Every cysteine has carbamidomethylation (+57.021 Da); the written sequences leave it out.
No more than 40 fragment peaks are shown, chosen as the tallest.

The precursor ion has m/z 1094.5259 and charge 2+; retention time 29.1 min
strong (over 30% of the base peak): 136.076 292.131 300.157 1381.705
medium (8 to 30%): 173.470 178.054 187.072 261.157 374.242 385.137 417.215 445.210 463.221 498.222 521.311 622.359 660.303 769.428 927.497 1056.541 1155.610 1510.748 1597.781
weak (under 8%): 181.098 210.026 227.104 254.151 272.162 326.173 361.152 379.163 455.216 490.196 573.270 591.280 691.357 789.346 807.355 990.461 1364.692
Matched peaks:
mz,ion
261.157,y2
374.242,y3
521.311,y4
622.359,y5
769.428,y6
927.497,y8
1056.541,y9
1155.610,y10
1381.705,y12
691.357,y12^2
1510.748,y13
1597.781,y14
187.072,b2
300.157,b3
463.221,b4
591.280,b5
807.355,b7
1364.692,y12-17
445.210,b4-18
573.270,b5-18
660.303,b6-18
789.346,b7-18
272.162,a3
227.104,internal EP
292.131,internal YQ
326.173,internal PEV
361.152,internal YQS-18
379.163,internal YQS
455.216,internal EPEV
136.076,immonium Y
Interpretation: EGIYQSEPEVEGTFTFINK, probability 0.99
Formula: C99H146N22O34 | Calculated monoisotopic mass: 2187.0372 Da | Precursor mass error: +0.0 ppm | Share of listed intensity explained: 85% | Bond coverage: 14 of 18 | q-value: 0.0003 | Organism: Kuenenia stuttgartiensis

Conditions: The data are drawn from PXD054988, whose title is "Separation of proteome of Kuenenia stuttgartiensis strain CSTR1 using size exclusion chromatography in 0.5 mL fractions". Taxonomy: Candidatus Kuenenia stuttgartensis. Experimental condition: run type: fraction series; strain: CSTR1; material: cell extract; extract: size exclusion fraction F3 (0.5 mL); fraction: F3. The digesting enzyme was trypsin. The fragmentation method was HCD, and the measurements were made on Orbitrap Fusion.